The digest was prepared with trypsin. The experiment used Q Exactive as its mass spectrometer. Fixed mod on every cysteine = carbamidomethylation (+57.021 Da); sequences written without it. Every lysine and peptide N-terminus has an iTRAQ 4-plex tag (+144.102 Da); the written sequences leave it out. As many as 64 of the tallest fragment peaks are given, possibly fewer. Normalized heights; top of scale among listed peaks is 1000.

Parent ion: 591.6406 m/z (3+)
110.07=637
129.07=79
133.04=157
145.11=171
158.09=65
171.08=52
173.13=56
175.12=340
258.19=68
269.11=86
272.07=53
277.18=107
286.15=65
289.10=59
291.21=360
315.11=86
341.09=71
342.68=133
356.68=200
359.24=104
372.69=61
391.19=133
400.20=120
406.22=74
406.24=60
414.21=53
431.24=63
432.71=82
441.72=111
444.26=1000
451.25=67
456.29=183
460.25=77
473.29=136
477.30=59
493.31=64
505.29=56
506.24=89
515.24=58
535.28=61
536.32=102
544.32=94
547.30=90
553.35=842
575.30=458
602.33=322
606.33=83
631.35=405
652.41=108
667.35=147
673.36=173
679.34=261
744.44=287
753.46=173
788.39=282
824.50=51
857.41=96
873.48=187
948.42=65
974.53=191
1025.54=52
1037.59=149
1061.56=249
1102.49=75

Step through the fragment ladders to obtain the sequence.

The precursor, m/z 591.6406 with charge state 3+, has neutral mass 1771.900 Da.

Start at 19.018 (water plus a proton) and follow the y series from the C-terminus:
y1 175.12: +156.10 = R
y3 431.24: +256.12 = maybe Q + Q
y4 544.32: +113.08 = L/I
y5 631.35: +87.03 = S
y6 744.44: +113.09 = L/I
y7 873.48: +129.04 = E
y8 974.53: +101.05 = T
y9 1061.56: +87.03 = S
Delta (MH+ - last y): 711.35 = unidentified residues

In the b series, reading runs from the N-terminus and begins at a proton (1.007):
b1 258.19: +257.18 = L/I with the terminal +144.10
b? 444.26: +186.07 = tentatively W, or A + D, or E + G, order unknown
b? 575.30: +131.04 = M

b 575.30 plus y 1061.56 differs from the neutral mass plus two protons by 137.05 = H

Partial sequence: L{186.07}MHSTELSL{256.12}R. Any L could be I.

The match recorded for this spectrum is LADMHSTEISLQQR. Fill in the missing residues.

186.07 = AD (calculated 186.064)
256.12 = QQ (calculated 256.117)
Its calculated mass is 1771.901 Da, and the precursor gives 1771.900.

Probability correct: 0.99
Fragment ions: 110.07 imm H | 145.11 intact tag | 158.09 y1-NH3 | 175.12 y1 | 258.19 b1 | 269.11 internal MH | 286.15 y2-NH3 | 356.68 b5^2 | 391.19 b6-H2O^2 | 400.20 b6^2 | 414.21 y3-NH3 | 431.24 y3 | 441.72 b7-H2O^2 | 444.26 b3 | 506.24 b8-H2O^2 | 515.24 b8^2 | 544.32 y4 | 547.30 a4 | 575.30 b4 | 631.35 y5 | 744.44 y6 | 873.48 y7 | 974.53 y8 | 1061.56 y9